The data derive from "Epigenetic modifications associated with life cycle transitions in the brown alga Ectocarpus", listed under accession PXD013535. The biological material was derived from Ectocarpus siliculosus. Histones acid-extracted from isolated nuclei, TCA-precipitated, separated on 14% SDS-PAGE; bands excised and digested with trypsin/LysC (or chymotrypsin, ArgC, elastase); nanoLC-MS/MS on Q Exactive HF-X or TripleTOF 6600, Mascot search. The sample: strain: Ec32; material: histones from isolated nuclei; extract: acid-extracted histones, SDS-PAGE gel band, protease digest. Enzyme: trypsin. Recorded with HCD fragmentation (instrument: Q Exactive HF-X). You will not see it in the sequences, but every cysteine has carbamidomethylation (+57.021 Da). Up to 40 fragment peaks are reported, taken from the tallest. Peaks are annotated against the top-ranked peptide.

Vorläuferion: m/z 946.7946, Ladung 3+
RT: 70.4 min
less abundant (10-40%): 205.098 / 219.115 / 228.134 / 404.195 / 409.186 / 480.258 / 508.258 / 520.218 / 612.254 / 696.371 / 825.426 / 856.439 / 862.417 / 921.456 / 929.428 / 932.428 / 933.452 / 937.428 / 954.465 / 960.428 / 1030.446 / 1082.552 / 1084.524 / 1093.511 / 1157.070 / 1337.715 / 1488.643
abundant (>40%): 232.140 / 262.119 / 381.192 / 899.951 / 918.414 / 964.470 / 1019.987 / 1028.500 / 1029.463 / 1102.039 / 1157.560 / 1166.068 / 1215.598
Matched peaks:
* 232.140 = y2 +GR
* 696.371 = y6
* 825.426 = y7 +E
* 954.465 = y8 +E
* 1082.552 = y9 +K
* 1337.715 = y12 +AAL
* 856.439 = y16 2+
* 899.951 = y17 2+ +S
* 964.470 = y18 2+ +E
* 1028.500 = y19 2+ +Q
* 1102.039 = y20 2+ +F
* 1166.068 = y21 2+ +Q
* 1215.598 = y22 2+ +V
* 205.098 = b2 +GF
* 262.119 = b3 +G
* 409.186 = b4 +F
* 508.258 = b5 +V
* 937.428 = y8-NH3
* 1019.987 = y19-NH3 2+
* 1093.511 = y20-NH3 2+
* 1157.070 = y21-H2O 2+
* 1157.560 = y21-NH3 2+
* 381.192 = a4
* 480.258 = a5
* 228.134 = VQ internal
* 404.195 = QFQ internal
Likeliest peptide: GFGFVQFQESTSADAALKEEHVIDGR
Confidence: almost certain
Runners-up: none
Calculated monoisotopic mass: 2837.3620 Da
Error: -0.0 ppm
Explained intensity: 73%
Cleavages seen: 15 of 25
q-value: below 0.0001
Source protein: RNA-binding protein, putative (Esi_0208_0011, D7FQT7)
Protein positions: 103-128
Species: Ectocarpus siliculosus